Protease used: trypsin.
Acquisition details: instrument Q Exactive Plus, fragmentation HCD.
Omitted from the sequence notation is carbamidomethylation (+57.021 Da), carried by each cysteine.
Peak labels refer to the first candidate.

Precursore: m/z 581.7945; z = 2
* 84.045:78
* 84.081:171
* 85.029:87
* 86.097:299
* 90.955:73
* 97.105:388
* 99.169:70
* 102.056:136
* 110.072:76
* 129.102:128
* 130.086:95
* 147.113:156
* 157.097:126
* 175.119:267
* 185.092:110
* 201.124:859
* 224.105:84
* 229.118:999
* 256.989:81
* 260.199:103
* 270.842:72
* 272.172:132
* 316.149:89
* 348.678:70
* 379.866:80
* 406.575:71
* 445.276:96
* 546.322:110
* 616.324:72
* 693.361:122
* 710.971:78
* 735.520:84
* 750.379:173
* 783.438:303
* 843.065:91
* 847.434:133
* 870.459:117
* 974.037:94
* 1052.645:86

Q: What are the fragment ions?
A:
y(1) +K	147.113
y(2) +I	260.199
y(4) +GQ	445.276
y(5) +T	546.322
y(6) +M(ox)	693.361
y(7) +G	750.379
y(8) +P	847.434
b(2) +VE	229.118
b(3) +S	316.149
y(1)-18	129.102
y(1)-17	130.086
y(8)-64	783.438
a(2)	201.124
int. SP-28	157.097
int. SP	185.092
imm E-18	84.045
imm K-17	84.081
imm L/I	86.097
imm E	102.056

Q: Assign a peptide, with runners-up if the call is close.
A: {"VESPGM(ox)TGQIK": "99%"}

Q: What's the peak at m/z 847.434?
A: m/z 847.434 is assigned as y(8), that is, the last 8 residues (PGMTGQIK), charge 1+.

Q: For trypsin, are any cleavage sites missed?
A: No missed sites.